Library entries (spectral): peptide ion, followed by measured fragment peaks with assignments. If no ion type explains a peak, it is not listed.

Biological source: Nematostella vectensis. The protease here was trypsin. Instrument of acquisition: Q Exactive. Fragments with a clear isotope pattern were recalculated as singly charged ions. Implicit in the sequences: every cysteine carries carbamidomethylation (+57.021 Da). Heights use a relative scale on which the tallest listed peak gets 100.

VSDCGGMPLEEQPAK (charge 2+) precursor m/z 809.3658
129.103 15 y1-H2O
130.086 7 y1-NH3
133.043 8 imm. C(cam)
147.113 8 y1
159.113 5 a2
169.097 3 b2-H2O
187.107 6 b2
218.150 3 y2
275.080 7 internal CGG
284.121 7 b3-H2O
302.136 3 b3
315.202 35 y3
390.108 3 internal DCGG
406.121 3 internal CGGM
425.251 2 y4-H2O
426.234 8 y4-NH3
443.261 6 y4
469.227 3 internal PLEE
572.307 8 y5
597.288 14 internal PLEEQ
701.341 6 y6
707.248 3 b7
814.434 3 y7
911.482 100 y8
1042.526 8 y9
1099.546 9 y10
1156.566 23 y11
1316.601 3 y12
Chance of being right: 99%

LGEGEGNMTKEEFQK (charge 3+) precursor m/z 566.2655
120.081 15 imm. F
129.102 38 y1-H2O
130.086 14 y1-NH3
143.118 18 a2
147.113 22 y1
159.076 8 internal GE-CO
171.113 26 b2
172.071 4 internal GN
187.072 19 internal GE
244.093 8 internal GEG
257.161 7 y2-H2O
258.144 9 y2-NH3
275.171 5 y2
422.240 8 y3
551.284 6 y4
680.321 11 y5
690.316 5 y12-H2O++
690.807 4 y12-NH3++
763.841 10 y13++
783.351 6 y14-H2O++
808.420 12 y6
909.467 17 y7
1040.514 8 y8
1211.571 38 y10
1322.611 9 y11-H2O
1340.616 8 y11
1397.633 59 y12
1508.673 17 y13-H2O
1566.679 13 y14-NH3
1583.698 100 y14
Chance of being right: 99%

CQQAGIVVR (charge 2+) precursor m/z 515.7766
72.081 30 imm. V
84.045 39 imm. Q-NH3
86.097 86 imm. L/I
101.071 28 imm. Q
112.087 9 imm. R-NH3
129.066 20 internal AG
133.043 54 a1
175.119 51 y1
271.086 14 b2-H2O
272.069 28 b2-NH3
274.188 14 y2
289.097 57 b2
373.256 28 y3
400.128 11 b3-NH3
417.157 20 b3
506.771 18 precursor-H2O++
507.266 18 precursor-NH3++
543.362 73 y5
614.397 76 y6
725.430 11 y7-NH3
742.456 100 y7
853.492 14 y8-NH3
Chance of being right: 99%

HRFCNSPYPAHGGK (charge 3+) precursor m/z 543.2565
129.102 44 y1-H2O
147.112 10 y1
261.155 14 y3
283.655 17 y6++
294.167 10 b2
392.669 13 b6-H2O++
393.171 13 b6-H2O++ iso1
441.194 18 b7-H2O++
566.304 100 y6
715.309 23 b5
729.367 17 y7
774.343 12 a6
802.341 81 b6
826.418 50 y8
899.394 29 b7
Chance of being right: 99%

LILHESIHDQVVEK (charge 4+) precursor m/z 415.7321
129.102 42 y1-H2O
130.086 27 y1-NH3
147.113 36 y1
199.181 51 a2
227.175 8 b2
258.145 19 y2-H2O
276.155 16 y2
375.223 11 y3
380.192 4 internal LHE
427.721 8 y7++
583.295 4 y10-H2O++
592.300 18 y10++
602.346 4 y5
717.372 26 y6
1054.549 4 y9
1186.615 12 b10
1320.653 100 y11
1433.743 21 y12
Chance of being right: 99%